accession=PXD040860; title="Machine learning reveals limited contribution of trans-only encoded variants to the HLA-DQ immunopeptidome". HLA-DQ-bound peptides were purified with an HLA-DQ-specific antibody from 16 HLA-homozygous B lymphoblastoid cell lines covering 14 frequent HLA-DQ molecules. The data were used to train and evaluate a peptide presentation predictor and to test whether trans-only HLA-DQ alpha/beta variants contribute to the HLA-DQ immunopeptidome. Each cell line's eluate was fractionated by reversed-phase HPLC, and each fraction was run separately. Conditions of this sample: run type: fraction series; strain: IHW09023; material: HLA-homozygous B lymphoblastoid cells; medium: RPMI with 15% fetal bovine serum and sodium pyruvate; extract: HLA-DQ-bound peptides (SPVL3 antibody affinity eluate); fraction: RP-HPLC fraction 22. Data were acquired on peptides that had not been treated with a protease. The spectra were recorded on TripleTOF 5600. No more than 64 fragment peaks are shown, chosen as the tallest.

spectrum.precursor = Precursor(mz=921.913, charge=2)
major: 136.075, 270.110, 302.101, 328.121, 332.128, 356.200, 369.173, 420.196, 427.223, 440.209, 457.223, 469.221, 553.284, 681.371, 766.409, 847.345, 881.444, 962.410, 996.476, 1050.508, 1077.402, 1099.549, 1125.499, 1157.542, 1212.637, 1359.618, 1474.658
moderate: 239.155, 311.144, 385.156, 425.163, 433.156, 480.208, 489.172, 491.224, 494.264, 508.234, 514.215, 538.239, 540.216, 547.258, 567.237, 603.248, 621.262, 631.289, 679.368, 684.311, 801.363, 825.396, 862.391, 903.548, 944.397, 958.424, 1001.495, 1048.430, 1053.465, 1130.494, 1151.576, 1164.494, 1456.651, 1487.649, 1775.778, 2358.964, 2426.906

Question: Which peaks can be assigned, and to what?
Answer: 356.200 = y3 +TVH | 427.223 = y4 +A | 766.409 = y7 +PLE | 881.444 = y8 +D | 996.476 = y9 +D | 1125.499 = y10 +E | 1359.618 = y12 +FS | 1474.658 = y13 +D | 270.110 = b3 +GPD | 369.173 = b4 +V | 631.289 = b6 +DF | 847.345 = b8 +SE | 962.410 = b9 +D | 1077.402 = b10 +D | 1487.649 = b14 | 1456.651 = y13-H2O | 944.397 = b9-H2O | 328.121 = int. DDP

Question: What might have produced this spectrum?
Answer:
1. GPDVDFSEDDPLEATVH: 99%

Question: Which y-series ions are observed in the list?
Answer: y3, y4, y7, y8, y9, y10, y12 and y13.

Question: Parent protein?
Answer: Interleukin-27 receptor subunit alpha (IL27RA, Q6UWB1), residues 134 to 150.